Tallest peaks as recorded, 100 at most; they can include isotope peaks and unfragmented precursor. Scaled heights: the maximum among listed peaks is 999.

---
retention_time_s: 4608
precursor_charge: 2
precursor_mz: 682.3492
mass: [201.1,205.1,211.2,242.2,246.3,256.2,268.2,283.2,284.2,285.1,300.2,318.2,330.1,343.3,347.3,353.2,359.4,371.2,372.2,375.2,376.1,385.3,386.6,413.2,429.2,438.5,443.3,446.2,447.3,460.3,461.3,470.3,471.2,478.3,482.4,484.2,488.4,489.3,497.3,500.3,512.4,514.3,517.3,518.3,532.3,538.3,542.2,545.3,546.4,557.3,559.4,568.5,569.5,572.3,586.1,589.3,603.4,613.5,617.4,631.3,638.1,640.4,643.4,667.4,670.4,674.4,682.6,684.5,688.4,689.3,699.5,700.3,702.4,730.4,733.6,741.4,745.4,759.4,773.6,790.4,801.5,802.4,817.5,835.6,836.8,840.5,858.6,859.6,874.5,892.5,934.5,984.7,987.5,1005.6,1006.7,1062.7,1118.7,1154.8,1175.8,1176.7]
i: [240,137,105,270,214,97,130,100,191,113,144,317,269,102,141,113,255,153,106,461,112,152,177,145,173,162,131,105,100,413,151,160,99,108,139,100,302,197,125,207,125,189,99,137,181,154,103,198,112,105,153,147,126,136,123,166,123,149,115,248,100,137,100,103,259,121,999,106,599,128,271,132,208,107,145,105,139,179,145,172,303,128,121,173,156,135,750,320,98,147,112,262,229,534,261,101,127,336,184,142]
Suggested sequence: AVAEEMGIGFLGIG
Chance of being right: 99%
Modifications: none | Monoisotopic mass: 1362.6853 Da | Matched intensity: 31% | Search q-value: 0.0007 | Precursor neutral mass: 1362.684 Da | Peptide ends: one end was not made by the enzyme | Order taken from the database: A1-A3, G12-G14
Annotated peaks:
mz,ion
242.2,b3
246.3,y3
343.3,a4
359.4,y4
371.2,b4
488.4,y5-H2O
500.3,b5
603.4,a6
631.3,b6
670.4,b7-H2O
688.4,b7
689.3,b7 iso1
733.6,y8
801.5,b8
802.4,b8 iso1
840.5,b9-H2O
858.6,b9
859.6,b9 iso1
987.5,b10-H2O
1005.6,b10
1006.7,b10 iso1
1118.7,b11

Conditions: Source species: Arabidopsis thaliana. Protease: trypsin. These are HCD spectra acquired on Orbitrap Fusion. Fragment tolerance: 0.5 m/z.